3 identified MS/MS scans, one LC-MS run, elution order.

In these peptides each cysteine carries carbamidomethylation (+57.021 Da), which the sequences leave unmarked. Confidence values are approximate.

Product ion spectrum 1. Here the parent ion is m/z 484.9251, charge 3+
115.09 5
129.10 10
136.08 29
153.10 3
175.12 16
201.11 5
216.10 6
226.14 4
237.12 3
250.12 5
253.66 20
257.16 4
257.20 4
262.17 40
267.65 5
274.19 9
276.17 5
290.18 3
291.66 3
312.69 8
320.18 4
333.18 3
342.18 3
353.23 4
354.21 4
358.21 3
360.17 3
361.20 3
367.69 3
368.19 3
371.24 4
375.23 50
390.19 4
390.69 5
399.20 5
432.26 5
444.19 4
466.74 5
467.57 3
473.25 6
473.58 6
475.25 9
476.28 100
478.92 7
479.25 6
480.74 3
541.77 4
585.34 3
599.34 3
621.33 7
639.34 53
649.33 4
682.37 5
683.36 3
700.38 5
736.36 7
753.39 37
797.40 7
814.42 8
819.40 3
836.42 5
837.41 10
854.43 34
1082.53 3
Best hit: KKNPMTNYTTVR (confident)
Intensity explained: 74%
Neutral mass: 1451.753 Da
Residues the ladder does not order: P4-M5
Interpreted peaks:
- y1, 175.12
- y2, 274.19
- y3, 375.23
- y4, 476.28
- y5, 639.34
- y5^2+, 320.18
- y6, 753.39
- y7, 854.43
- y9, 1082.53
- y9^2+, 541.77
- b2, 257.20
- b2^2+, 129.10
- b3, 371.24
- b5, 599.34
- b6, 700.38
- b7, 814.42
- y2-NH3, 257.16
- y3-NH3, 358.21
- y5-H2O, 621.33
- y6-NH3, 736.36
- y6-H2O^2+, 368.19
- y7-H2O, 836.42
- y7-NH3, 837.41
- b3-H2O, 353.23
- b3-NH3, 354.21
- b4-NH3^2+, 226.14
- b5-NH3^2+, 291.66
- b6-H2O, 682.37
- b6-NH3^2+, 342.18
- b7-NH3, 797.40
- b7-NH3^2+, 399.20
- b8-NH3^2+, 480.74
- precursor-H2O^3+, 478.92
- precursor-NH3^3+, 479.25
- int(TN), 216.10
- int(NPMT), 444.19
- Y immonium, 136.08

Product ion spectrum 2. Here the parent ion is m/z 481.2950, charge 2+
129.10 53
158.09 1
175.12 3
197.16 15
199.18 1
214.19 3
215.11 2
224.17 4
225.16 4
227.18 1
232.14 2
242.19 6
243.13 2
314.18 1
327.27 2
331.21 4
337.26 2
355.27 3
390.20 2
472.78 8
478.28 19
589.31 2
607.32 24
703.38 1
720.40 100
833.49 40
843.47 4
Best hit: KILEFVGR (confident)
Intensity explained: 77%
Neutral mass: 960.575 Da
Residues the ladder does not order: none
Interpreted peaks:
- y1, 175.12
- y2, 232.14
- y3, 331.21
- y4, 478.28
- y5, 607.32
- y6, 720.40
- y7, 833.49
- b2, 242.19
- b3, 355.27
- y1-NH3, 158.09
- y2-NH3, 215.11
- y3-NH3, 314.18
- y5-H2O, 589.31
- y6-NH3, 703.38
- b2-H2O, 224.17
- b2-NH3, 225.16
- b3-H2O, 337.26
- a2, 214.19
- a3, 327.27
- precursor-NH3^2+, 472.78
- int(IL-CO), 199.18
- int(IL), 227.18
- int(LE), 243.13
- int(LEF), 390.20

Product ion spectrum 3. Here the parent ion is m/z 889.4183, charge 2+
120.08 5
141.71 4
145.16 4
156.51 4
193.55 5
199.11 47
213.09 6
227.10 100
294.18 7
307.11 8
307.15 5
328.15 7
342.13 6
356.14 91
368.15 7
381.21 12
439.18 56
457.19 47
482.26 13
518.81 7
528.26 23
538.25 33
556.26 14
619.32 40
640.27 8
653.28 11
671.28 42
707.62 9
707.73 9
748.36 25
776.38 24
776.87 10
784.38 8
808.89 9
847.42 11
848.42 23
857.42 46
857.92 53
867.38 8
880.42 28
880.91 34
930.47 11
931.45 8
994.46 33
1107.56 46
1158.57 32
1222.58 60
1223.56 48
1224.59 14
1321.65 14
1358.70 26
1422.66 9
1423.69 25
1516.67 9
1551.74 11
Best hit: PEETVDLM[Oxidation]VEHTSFK (confident)
Intensity explained: 81%
Neutral mass: 1776.822 Da
Residues the ladder does not order: P1-E2, F14-K15
Interpreted peaks:
- y2, 294.18
- y3, 381.21
- y4, 482.26
- y5, 619.32
- y6, 748.36
- y7, 847.42
- y8, 994.46
- y9, 1107.56
- y10, 1222.58
- y11, 1321.65
- y13, 1551.74
- y13^2+, 776.38
- b2, 227.10
- b3, 356.14
- b4, 457.19
- b5, 556.26
- b6, 671.28
- b7, 784.38
- y8-CH4SO, 930.47
- y10-CH4SO, 1158.57
- y12-CH4SO, 1358.70
- b4-H2O, 439.18
- b5-H2O, 538.25
- b6-H2O, 653.28
- a2, 199.11
- a3, 328.15
- a5, 528.26
- precursor-CH4SO^2+, 857.42
- precursor-H2O^2+, 880.42
- precursor-NH3^2+, 880.91
- F immonium, 120.08
- precursor-CH4SO^2+ M+1, 857.92

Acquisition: The sample was obtained from Homo sapiens. Peptides were fragmented with HCD.